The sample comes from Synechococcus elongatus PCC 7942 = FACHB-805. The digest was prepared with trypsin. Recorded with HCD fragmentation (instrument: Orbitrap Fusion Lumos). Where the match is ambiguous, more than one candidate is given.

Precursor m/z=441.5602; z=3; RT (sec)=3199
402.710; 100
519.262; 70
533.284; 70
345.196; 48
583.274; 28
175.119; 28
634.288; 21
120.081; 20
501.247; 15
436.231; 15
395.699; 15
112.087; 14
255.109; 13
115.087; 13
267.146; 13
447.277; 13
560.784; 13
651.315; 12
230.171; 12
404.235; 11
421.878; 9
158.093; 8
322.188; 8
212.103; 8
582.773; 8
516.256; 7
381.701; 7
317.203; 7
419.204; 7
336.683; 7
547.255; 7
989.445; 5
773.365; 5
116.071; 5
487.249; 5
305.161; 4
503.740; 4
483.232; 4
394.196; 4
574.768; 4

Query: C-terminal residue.
Arginine, symbol R.

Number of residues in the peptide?
9 amino acid residues.

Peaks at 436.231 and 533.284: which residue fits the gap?
With a residue mass of 97.053, proline (P) matches the gap of 97.053.

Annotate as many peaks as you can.
175.12 y1, 322.19 y2, 436.23 y3, 533.28 y4, 267.15 y4(2+), 345.20 y5(2+), 402.71 y6(2+), 503.74 y8(2+), 317.20 b1, 404.24 b2, 519.26 b3, 634.29 b4, 395.70 b5(2+), 501.25 b7(2+), 158.09 y1-17, 305.16 y2-17, 419.20 y3-17, 516.26 y4-17, 336.68 y5-17(2+), 394.20 y6-17(2+), 989.45 y8-17, 773.37 b5-17, 212.10 PN internal, 483.23 DRPN internal, 112.09 Imm-R-17, 120.08 Imm-F, 230.17 tag ion

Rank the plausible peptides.
(+229.16)-SSDDRPNFR [very strong, 99%]